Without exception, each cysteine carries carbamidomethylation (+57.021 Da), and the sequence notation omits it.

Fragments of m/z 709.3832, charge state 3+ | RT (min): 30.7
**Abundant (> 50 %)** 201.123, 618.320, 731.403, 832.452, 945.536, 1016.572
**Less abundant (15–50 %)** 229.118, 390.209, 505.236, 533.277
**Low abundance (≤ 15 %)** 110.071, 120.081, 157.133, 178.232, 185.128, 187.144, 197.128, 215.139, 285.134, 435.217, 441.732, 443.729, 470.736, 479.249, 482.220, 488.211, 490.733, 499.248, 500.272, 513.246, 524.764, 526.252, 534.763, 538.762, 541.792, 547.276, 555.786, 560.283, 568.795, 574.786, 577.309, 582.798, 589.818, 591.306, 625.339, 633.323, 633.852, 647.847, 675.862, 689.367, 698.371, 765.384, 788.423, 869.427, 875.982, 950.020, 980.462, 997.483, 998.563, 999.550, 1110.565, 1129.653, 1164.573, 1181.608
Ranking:
* DIFHKNNQLALTLIDTNR	99%
PTMs: none; Formula: C93H152N28O29; Mass error: -0.1 ppm; Cleavages seen: 12 of 17; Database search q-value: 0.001; Protein's organism: Homo sapiens; Neutral mass: 2125.128 Da; Order not fixed by the main ion series: D1-I2, K5-N7, T16-R18
Peak assignments:
immonium H	110.07
immonium F	120.08
internal LA-CO	157.13
internal LA	185.13
internal LT-CO	187.14
internal LT-H2O	197.13
a2	201.12
internal LT	215.14
b2	229.12
internal FH	285.13
y3	390.21
b7^2	435.22
y4-NH3	488.21
b8-NH3^2	490.73
b8^2	499.25
y9-NH3^2	500.27
y4	505.24
b4	513.25
b9-NH3^2	547.28
b9^2	555.79
b10-NH3^2	582.80
b10^2	591.31
y5	618.32
b11^2	647.85
b12-H2O^2	689.37
b12^2	698.37
y6	731.40
y7	832.45
b7	869.43
y15^2	875.98
y8	945.54
b8-NH3	980.46
b8	997.48
y9-H2O	998.56
y9-NH3	999.55
y9	1016.57
b9	1110.57
y10	1129.65
b10-NH3	1164.57
b10	1181.61

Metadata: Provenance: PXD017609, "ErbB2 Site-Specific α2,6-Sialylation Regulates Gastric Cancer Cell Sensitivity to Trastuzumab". Biological source: Homo sapiens. Experimental condition: material: ErbB2 immunoprecipitate, gel band. Protease used: trypsin. Setup: Orbitrap Fusion, HCD.